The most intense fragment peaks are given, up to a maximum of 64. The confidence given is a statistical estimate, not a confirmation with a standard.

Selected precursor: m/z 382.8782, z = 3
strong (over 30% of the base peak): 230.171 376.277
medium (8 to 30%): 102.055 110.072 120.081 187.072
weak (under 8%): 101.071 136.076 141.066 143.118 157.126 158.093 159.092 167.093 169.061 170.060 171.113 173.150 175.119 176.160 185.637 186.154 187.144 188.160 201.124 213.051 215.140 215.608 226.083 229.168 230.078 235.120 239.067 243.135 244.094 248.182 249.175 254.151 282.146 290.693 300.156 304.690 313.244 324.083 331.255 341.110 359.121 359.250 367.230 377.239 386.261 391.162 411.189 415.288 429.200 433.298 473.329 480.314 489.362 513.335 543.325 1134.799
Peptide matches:
#1 EGLENDLK[TMT6plex]: 0.99
Modified residues: a TMT 6/10/11-plex tag on K8
Calculated monoisotopic mass: 1145.6131 Da
Error: -0.3 ppm
Cleavages seen: 5 of 7
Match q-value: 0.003
Precursor neutral mass: 1145.613 Da
Peaks accounted for: y1 at 376.277, intact tag at 230.171, a1 at 102.055, b2 at 187.072, y2 at 489.362, int EN-H2O at 226.083, int LE at 243.135, b3-H2O at 282.146, b2-H2O at 169.061, int GL-CO at 143.118, b3 at 300.156, int END-H2O at 341.110, y1-NH3 at 359.250, int EN at 244.094, int ND at 230.078, int LE-CO at 215.140, int END at 359.121, int GL at 171.113, b4-H2O at 411.189, b4 at 429.200

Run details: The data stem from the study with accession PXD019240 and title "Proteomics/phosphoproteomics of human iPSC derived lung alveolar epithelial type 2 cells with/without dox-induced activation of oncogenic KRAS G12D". The specimen is from Homo sapiens. Sample conditions: strain: iPSC line with NKX2-1 GFP and SFTPC tdTomato reporters; material: iPSC-derived alveolar epithelial type 2 cells; genotype: doxycycline-inducible KRAS G12D in AAVS1; extract: whole proteome; tmt mix: doxycycline vs vehicle. Protein cleavage by trypsin. The instrument in this experiment was Q Exactive HF-X. Peaks come from MaxQuant's processed lists, in which most multiply charged fragments are given as 1+.